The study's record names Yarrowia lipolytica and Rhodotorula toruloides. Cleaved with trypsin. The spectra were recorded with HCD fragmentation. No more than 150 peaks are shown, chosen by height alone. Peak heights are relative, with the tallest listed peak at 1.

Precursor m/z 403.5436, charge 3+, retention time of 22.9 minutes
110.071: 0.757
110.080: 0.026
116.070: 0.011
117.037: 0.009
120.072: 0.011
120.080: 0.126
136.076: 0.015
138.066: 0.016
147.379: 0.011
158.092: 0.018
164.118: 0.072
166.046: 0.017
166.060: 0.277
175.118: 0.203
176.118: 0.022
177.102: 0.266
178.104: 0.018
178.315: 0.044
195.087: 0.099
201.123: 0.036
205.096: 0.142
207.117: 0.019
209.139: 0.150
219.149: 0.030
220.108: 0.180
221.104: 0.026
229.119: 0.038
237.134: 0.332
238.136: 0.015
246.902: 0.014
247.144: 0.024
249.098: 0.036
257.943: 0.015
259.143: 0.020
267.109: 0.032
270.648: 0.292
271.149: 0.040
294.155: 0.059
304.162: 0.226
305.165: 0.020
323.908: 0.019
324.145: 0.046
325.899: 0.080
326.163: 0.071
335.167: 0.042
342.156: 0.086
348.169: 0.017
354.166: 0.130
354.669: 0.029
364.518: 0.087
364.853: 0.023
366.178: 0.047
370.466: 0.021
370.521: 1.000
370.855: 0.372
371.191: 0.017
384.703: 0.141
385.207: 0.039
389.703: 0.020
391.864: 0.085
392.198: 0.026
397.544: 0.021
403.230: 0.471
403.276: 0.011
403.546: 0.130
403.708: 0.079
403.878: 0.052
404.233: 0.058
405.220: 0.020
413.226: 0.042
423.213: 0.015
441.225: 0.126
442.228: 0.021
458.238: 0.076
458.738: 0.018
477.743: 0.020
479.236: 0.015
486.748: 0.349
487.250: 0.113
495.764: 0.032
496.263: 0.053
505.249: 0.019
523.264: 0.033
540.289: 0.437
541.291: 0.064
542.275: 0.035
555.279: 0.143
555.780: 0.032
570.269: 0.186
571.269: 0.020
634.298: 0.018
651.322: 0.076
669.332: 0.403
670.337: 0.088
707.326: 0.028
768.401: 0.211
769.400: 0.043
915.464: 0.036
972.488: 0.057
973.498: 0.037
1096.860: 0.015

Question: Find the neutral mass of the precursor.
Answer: 1207.609 Da. Working: subtract the proton mass 1.00728 from the m/z, then multiply by 3.

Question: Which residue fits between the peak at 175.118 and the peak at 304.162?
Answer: Difference 129.044, in line with glutamate (E) (residue mass 129.043).

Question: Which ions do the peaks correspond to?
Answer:
175.12  y1
304.16  y2
768.40  y6
384.70  y6^2+
915.46  y7
458.24  y7^2+
972.49  y8
486.75  y8^2+
555.28  y9^2+
370.52  y9^3+
237.13  b2
294.16  b3
441.23  b4
540.29  b5
270.65  b5^2+
669.33  b6
335.17  b6^2+
158.09  y1-NH3
523.26  y4-NH3
477.74  y8-H2O^2+
423.21  b4-H2O
651.32  b6-H2O
326.16  b6-H2O^2+
209.14  a2
413.23  a4
397.54  p-H2O^3+
403.55  p^3+
177.10  internal-GF-CO
195.09  internal-HG
201.12  internal-VE-CO
205.10  internal-GF
219.15  internal-FV-CO
229.12  internal-VE
247.14  internal-FV
249.10  internal-EH-H2O
267.11  internal-EH
342.16  internal-HGF
366.18  internal-VEH
110.07  immonium H
120.08  immonium F
178.10  internal-GF-CO 13C
238.14  b2 13C
271.15  b5^2+ 13C
305.17  y2 13C
370.86  y9^3+ 13C
371.19  y9^3+ 13C2
385.21  y6^2+ 13C
403.88  p^3+ 13C
442.23  b4 13C
458.74  y7^2+ 13C
487.25  y8^2+ 13C
541.29  b5 13C
555.78  y9^2+ 13C
670.34  b6 13C
769.40  y6 13C
973.50  y8 13C

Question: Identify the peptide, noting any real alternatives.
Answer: VHGFVEHVER - 99%